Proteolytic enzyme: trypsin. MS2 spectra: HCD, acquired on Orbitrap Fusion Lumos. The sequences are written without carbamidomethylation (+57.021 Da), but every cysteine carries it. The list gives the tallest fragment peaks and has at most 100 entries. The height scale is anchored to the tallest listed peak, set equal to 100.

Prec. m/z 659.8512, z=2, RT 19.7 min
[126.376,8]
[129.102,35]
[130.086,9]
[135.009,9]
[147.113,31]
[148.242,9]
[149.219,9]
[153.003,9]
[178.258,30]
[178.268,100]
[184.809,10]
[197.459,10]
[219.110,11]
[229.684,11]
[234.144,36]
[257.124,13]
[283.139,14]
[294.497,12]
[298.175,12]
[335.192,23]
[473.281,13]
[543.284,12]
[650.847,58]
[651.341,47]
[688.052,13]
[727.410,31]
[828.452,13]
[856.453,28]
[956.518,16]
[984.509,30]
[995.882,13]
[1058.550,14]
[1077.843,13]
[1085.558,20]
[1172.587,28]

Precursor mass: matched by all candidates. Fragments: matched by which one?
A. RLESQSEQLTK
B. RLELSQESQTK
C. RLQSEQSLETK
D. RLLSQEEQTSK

Answer: D

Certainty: confident
Fragment assignments: y1 147.113 | y2 234.144 | y3 335.192 | b6 727.410 | b7 856.453 | b8 984.509 | b9 1085.558 | b9++ 543.284 | b10 1172.587 | y1-H2O 129.102 | y1-NH3 130.086 | a7 828.452 | a8 956.518 | p-H2O++ 650.847 | p-NH3++ 651.341